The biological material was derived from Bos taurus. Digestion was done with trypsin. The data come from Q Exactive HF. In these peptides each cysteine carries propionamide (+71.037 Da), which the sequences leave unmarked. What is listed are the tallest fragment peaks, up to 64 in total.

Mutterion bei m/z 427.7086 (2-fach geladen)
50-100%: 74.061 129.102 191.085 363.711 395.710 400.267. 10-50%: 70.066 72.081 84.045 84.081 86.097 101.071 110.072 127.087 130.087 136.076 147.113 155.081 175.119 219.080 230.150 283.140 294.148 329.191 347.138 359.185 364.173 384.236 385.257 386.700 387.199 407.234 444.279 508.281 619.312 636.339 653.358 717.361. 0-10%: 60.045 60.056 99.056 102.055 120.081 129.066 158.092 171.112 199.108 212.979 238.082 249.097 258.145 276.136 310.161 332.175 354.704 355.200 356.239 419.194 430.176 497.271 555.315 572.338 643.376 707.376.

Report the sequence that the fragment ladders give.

A precursor at m/z 427.7086 with charge 2+ means a neutral mass of 853.403 Da.

With water plus a proton (19.018) as the starting point, the y ladder from the C-terminus reads:
y1 147.113: +128.095 = K
y2 294.148: +147.035 = M(+15.99)
y3 407.234: +113.086 = L/I
y4 508.281: +101.047 = T
y5 636.339: +128.058 = Q
y6 707.376: +71.037 = A
Difference between MH+ and the last y ion: 147.03 = M(+15.99)

We read the b series from the N-terminus, starting from a proton (1.007):
b2 219.080: +218.073 = maybe A + M(+15.99), or M + S; order not shown
b3 347.138: +128.058 = Q

The spectrum is assigned to M(+15.99)AQTIM(+15.99)K, calculated mass 853.404 Da. The ladders do not distinguish L from I.

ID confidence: confident
Fragment matches:
74.061  T immonium
84.045  Q-NH3 immonium
84.081  K-NH3 immonium
86.097  L/I immonium
101.071  Q immonium
129.102  y1-H2O
130.087  y1-NH3
147.113  y1
155.081  b2-CH4SO
191.085  a2
219.080  b2
230.150  y2-CH4SO
276.136  y2-H2O
283.140  b3-CH4SO
294.148  y2
310.161  y5-NH3 2+
347.138  b3
395.710  p-CH4SO 2+
407.234  y3
419.194  p-NH3 2+
430.176  b4-H2O
444.279  y4-CH4SO
497.271  b5-CH4SO
508.281  y4
572.338  y5-CH4SO
619.312  y5-NH3
636.339  y5
643.376  y6-CH4SO
707.376  y6